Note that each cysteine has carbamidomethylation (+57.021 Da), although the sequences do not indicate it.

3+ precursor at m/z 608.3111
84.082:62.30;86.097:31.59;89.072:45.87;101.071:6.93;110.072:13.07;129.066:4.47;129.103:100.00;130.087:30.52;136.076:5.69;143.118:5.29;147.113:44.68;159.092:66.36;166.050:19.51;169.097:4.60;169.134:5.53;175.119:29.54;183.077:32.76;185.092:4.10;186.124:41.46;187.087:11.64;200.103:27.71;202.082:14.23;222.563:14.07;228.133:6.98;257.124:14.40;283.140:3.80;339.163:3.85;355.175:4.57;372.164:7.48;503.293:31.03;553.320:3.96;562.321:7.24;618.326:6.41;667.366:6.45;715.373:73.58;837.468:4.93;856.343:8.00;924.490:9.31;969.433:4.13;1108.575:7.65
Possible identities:
  AQGAVSNSPSSGLNHQLR (confidence 90%)
Mods: none
Chemical formula: C74H123N27O27
Precursor mass error: +1.8 ppm
Source protein: Uncharacterized protein (SMACR_07065, A0A8S8ZYJ4)
Location: 138-155
Taxon: Sordaria macrospora
Measured neutral mass: 1821.911 Da
What each peak is:
immonium L/I: 86.097
immonium Q: 101.071
immonium H: 110.072
y1: 175.119
b2-17: 183.077
b2: 200.103
int GAV: 228.133
b3: 257.124
y4: 553.320
y5: 667.366
y7: 837.468
y8: 924.490
b11-17: 969.433
y10: 1108.575

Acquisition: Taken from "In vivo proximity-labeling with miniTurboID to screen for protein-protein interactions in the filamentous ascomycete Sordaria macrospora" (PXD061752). Derived from Sordaria macrospora. The peptides come from proteins digested with trypsin. Data acquired on Q Exactive HF. Processing: isotope clusters collapsed and converted to charge 1; other peaks left as measured.